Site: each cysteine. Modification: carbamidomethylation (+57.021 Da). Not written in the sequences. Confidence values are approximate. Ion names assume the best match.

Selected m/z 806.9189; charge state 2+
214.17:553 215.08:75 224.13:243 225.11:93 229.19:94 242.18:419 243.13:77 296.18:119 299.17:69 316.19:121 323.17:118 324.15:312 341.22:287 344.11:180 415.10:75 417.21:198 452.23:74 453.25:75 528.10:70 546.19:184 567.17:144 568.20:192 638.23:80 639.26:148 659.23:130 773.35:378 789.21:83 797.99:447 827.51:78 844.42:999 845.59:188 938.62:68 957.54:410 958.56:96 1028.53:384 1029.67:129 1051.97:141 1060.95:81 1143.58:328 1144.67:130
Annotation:
| m/z | ion |
|---|---|
| 214.17 | a2 |
| 224.13 | b2-H2O |
| 229.19 | y2-NH3 |
| 242.18 | b2 |
| 323.17 | b3-H2O |
| 324.15 | b3-NH3 |
| 341.22 | b3 |
| 417.21 | y4 |
| 452.23 | b4-H2O |
| 453.25 | b4-NH3 |
| 528.10 | y5-H2O |
| 546.19 | y5 |
| 567.17 | b5-H2O |
| 568.20 | b5-NH3 |
| 638.23 | b6-H2O |
| 639.26 | b6-NH3 |
| 659.23 | y6 |
| 773.35 | y7 |
| 797.99 | prec-H2O 2+ |
| 827.51 | y8-NH3 |
| 844.42 | y8 |
| 845.59 | y8 iso1 |
| 957.54 | y9 |
| 958.56 | y9 iso1 |
| 1028.53 | y10 |
| 1029.67 | y10 iso1 |
| 1143.58 | y11 |
| 1144.67 | y11 iso1 |
Interpretation: QLVEDAIANLENGAR [almost certain, 99%]
Molecular formula: C67H113N21O25 | Theoretical neutral mass: 1611.8216 Da | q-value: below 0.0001 | From protein: Cystathionine gamma-synthase/O-acetylhomoserine (thiol)-lyase (metI, O31631) | Measured neutral mass: 1611.823 Da | Residues the ladder does not order: Q1-L2, N12-R15

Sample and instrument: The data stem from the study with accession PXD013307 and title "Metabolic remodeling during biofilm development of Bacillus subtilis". The sample originates from Bacillus subtilis subsp. subtilis NCIB 3610 = ATCC 6051 = DSM 10. Cleaved with trypsin. The experiment used HCD for fragmentation. MS2 resolution: low (0.5 m/z tolerance).